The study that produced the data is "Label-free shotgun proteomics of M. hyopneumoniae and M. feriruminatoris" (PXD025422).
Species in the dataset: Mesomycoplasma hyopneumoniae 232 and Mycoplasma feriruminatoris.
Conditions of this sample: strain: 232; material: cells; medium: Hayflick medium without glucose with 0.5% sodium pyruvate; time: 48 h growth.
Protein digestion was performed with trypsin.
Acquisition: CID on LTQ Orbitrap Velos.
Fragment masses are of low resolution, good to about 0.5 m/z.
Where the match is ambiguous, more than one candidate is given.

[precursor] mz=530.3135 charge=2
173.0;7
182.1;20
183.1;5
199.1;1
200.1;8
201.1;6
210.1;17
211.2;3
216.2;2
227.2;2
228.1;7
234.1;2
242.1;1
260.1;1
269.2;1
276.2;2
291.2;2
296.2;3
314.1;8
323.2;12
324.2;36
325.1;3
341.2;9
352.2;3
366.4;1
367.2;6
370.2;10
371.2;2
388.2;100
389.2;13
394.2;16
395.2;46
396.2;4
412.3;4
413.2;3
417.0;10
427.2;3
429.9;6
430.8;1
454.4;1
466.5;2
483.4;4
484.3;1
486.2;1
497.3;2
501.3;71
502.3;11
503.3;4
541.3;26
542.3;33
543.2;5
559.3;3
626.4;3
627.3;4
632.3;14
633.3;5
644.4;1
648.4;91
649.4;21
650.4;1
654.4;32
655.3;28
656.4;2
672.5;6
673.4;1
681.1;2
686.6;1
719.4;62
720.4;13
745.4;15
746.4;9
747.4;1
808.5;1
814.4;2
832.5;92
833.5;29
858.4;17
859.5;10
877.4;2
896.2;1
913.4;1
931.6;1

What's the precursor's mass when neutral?
First m/z − 1.00728, then × 2: 1058.612 Da.

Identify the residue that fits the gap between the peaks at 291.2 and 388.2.
Gap 97.0: proline (P), residue mass 97.1.

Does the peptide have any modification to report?
No.

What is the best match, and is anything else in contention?
QVLAFIPGSK
Assignment confidence: high
Also possible: none close

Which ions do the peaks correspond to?
ion	m/z
y2	234.1
y3	291.2
y4	388.2
y5	501.3
y6	648.4
y7	719.4
y8	832.5
y8 2+	417.0
b2	228.1
b3	341.2
b4	412.3
b5	559.3
b6	672.5
y4-H2O	370.2
y5-H2O	483.4
y8-H2O	814.4
b2-H2O	210.1
b3-H2O	323.2
b3-NH3	324.2
b4-H2O	394.2
b4-NH3	395.2
b5-H2O	541.3
b5-NH3	542.3
b6-H2O	654.4
a2	200.1
y4 13C	389.2
b4-NH3 13C	396.2
y5 13C	502.3
b5-NH3 13C	543.2
y6 13C	649.4
b6 13C	673.4
y7 13C	720.4
y8 13C	833.5

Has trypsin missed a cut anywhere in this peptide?
None present.

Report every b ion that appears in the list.
b2, b3, b4, b5 and b6.

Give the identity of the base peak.
m/z 388.2: y4, the last 4 residues (PGSK), charge 1+.